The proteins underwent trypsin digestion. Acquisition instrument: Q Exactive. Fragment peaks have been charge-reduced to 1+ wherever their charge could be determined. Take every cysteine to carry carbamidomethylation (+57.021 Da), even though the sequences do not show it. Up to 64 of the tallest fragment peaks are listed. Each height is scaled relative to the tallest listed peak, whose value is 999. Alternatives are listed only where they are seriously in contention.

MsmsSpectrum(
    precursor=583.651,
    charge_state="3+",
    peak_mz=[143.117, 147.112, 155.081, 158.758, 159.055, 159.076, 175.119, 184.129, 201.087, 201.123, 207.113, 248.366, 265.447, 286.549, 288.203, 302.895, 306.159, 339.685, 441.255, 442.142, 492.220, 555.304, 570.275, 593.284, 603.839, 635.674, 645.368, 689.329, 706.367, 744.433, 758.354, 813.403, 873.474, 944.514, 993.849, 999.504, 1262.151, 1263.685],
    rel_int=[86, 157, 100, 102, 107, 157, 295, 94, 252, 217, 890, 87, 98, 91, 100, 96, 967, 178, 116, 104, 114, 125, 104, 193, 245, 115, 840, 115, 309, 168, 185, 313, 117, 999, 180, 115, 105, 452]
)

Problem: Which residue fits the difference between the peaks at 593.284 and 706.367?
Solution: The distance between the peaks is 113.083, which fits the residue mass of leucine or isoleucine (L/I), 113.084.

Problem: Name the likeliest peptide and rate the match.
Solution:
1) LNHNNLVAEVTQQLR | 99%

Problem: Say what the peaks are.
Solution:
944.514 → y8
645.368 → y5
706.367 → b6
175.119 → y1
593.284 → b5
744.433 → y6
873.474 → y7
689.329 → b6-NH3
288.203 → y2

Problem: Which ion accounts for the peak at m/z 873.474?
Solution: m/z 873.474 is due to y7, that is, the last 7 residues (EVTQQLR), charge 1+.

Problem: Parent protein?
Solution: Cullin-3 (cul-3, Q17391), residues 726 to 740.

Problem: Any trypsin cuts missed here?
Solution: Zero missed sites.

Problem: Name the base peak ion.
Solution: The peak at m/z 944.514 belongs to y8, i.e. the last 8 residues (AEVTQQLR), charge 1+.